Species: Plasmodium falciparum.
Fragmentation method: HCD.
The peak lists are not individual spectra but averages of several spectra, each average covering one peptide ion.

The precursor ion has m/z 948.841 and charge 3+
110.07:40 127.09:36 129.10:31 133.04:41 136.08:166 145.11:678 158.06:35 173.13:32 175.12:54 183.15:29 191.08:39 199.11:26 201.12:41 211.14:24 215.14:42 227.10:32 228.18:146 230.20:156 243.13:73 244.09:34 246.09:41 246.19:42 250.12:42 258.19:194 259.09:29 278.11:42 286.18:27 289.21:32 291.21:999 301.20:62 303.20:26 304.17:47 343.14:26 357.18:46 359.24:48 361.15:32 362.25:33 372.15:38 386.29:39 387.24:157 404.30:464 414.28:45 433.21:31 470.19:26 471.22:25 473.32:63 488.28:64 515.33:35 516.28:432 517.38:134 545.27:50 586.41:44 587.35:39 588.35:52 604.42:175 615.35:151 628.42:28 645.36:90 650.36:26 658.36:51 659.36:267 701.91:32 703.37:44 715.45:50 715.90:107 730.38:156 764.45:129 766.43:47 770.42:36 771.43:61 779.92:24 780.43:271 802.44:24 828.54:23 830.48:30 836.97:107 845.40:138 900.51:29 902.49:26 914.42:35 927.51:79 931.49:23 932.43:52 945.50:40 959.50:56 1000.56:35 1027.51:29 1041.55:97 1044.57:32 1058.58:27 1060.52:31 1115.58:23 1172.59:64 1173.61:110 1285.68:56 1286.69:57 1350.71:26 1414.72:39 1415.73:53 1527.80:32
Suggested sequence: [iTRAQ4plex]-LEEVDDSLK[iTRAQ4plex]LELMNYC[Carbamidomethyl]SLLK[iTRAQ4plex] [very high, 99%]
Matched intensity: 79%
Protein match: Serine-repeat antigen protein 5 (SERA5, Q9TY95)
Order not shown by the fragments: none
Fragment assignments: y1+ at 291.21, y2+ at 404.30, y3+ at 517.38, y4+ at 604.42, y5+ at 764.45, y6+ at 927.51, y7+ at 1041.55, y8+ at 1172.59, y9+ at 1285.68, y10+ at 1414.72, y11+ at 1527.80, y12++ at 900.51, y14++ at 1000.56, y16++ at 1115.58, b1+ at 258.19, b2+ at 387.24, b3+ at 516.28, b4+ at 615.35, b5+ at 730.38, b6+ at 845.40, b7+ at 932.43, b9++ at 659.36, b10++ at 715.90, b11++ at 780.43, b12++ at 836.97, b13++ at 902.49, b14++ at 959.50, y2-H2O+ at 386.29, y4-H2O+ at 586.41, b7-H2O+ at 914.42, b8-H2O+ at 1027.51, b9-H2O++ at 650.36, b11-H2O++ at 771.43, a1+ at 230.20, a2+ at 359.24, a3+ at 488.28, a4+ at 587.35, internal SL-CO at 173.13, internal SL at 201.12, internal LE-CO at 215.14, internal LE at 243.13, internal MN at 246.09, internal NY-CO at 250.12, internal EE at 259.09, internal NY at 278.11, internal C[Carbamidomethyl]SL-H2O at 343.14, internal C[Carbamidomethyl]SL at 361.15, internal SLK[iTRAQ4plex] at 473.32, internal K[iTRAQ4plex]LE at 515.33, internal DSLK[iTRAQ4plex] at 588.35, internal LK[iTRAQ4plex]LE at 628.42, immonium C(cam) at 133.04, immonium Y at 136.08, cleaved tag at 145.11, y9+ 13C at 1286.69, y10+ 13C at 1415.73